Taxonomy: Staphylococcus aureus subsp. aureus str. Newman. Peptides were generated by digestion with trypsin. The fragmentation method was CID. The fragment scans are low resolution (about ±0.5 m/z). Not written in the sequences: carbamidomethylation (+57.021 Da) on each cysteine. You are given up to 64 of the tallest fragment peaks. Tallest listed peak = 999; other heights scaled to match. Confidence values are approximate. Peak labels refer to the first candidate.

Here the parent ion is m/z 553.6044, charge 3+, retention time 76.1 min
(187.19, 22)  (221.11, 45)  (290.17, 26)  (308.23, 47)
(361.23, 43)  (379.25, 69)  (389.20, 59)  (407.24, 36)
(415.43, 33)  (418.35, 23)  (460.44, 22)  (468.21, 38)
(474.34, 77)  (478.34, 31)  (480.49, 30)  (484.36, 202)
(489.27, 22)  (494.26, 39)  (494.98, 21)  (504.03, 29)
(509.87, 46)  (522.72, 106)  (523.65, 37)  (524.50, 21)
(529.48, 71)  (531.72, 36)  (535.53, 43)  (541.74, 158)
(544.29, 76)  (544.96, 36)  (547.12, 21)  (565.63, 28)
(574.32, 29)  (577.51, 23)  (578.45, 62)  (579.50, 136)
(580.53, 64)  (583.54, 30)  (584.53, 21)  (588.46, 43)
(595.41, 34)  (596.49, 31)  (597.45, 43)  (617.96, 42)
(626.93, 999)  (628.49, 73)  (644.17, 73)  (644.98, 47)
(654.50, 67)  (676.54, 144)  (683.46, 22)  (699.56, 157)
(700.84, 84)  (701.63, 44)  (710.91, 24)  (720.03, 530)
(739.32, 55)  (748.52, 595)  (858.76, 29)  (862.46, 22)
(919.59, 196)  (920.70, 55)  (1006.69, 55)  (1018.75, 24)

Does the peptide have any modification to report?
Yes; a heavy SILAC label on R15.

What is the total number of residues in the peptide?
The peptide has 15 residues.

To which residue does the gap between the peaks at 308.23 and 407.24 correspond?
The separation is 99.01, consistent with valine (V) at residue mass 99.07.

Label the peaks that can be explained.
484.36 (y(4)), 597.45 (y(5)), 654.50 (y(6)), 509.87 (y(9)^2), 578.45 (y(10)^2), 626.93 (y(11)^2), 676.54 (y(12)^2), 720.03 (y(13)^2), 748.52 (y(14)^2), 221.11 (b(2)), 308.23 (b(3)), 407.24 (b(4)), 588.46 (b(11)^2), 389.20 (b(4)-H2O), 522.72 (b(10)-H2O^2), 579.50 (b(11)-H2O^2 or y(5)-H2O)

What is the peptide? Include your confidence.
YGSVPHCGFGLGLER(+10.01) (prob. 99%)

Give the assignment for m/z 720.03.
The m/z 720.03 peak is y(13)^2, meaning the last 13 residues (SVPHCGFGLGLER), charge 2+.

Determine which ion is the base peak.
At m/z 626.93 the ion is y(11)^2, which denotes the last 11 residues (PHCGFGLGLER), charge 2+.